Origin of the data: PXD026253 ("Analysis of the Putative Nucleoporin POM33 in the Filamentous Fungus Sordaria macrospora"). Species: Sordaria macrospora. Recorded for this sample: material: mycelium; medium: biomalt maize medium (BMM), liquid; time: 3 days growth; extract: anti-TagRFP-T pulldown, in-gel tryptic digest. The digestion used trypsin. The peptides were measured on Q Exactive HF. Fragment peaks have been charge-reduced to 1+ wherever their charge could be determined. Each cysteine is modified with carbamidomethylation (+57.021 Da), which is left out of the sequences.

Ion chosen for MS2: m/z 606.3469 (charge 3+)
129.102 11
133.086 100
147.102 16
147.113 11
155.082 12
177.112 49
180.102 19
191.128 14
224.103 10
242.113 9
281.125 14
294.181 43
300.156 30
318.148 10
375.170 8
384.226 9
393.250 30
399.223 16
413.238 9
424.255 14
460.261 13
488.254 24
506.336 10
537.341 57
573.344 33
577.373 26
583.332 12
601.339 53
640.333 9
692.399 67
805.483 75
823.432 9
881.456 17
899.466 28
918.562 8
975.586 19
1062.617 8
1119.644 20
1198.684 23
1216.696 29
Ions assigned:
129.102: y1-H2O+
147.113: y1+
155.082: int PG
224.103: int PGS-H2O
242.113: int PGS
294.181: y2+
300.156: int LDA
318.148: b3+
375.170: int M(ox)GLG
393.250: y3+
399.223: int GLLD
413.238: int LLDA
424.255: b5-CH4SO+
460.261: a5+
488.254: b5+
506.336: y4+
537.341: b6-CH4SO+
573.344: a6+
577.373: y5+
583.332: b6-H2O+
601.339: b6+
692.399: y6+
805.483: y7+
881.456: b10-H2O+
899.466: b10+
918.562: y8+
975.586: y9+
1062.617: y10+
1119.644: y11+
1198.684: y12-H2O+
1216.696: y12+
Putative peptide: LM(ox)GLGLPGSGLLDAIVFK
P(correct): 99%
Modified residues: oxidation on M2
Molecular formula: C84H141N19O23S
Calculated mass: 1816.0168 Da
Mass error: +1.1 ppm
Explained intensity: 75%
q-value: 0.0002
Protein match: AMP-dependent synthetase/ligase domain-containing protein (SMACR_01764, A0A8S9A0U6)
Protein positions: 407-424
Residues whose order the peaks leave open: L1-G3, L4-G5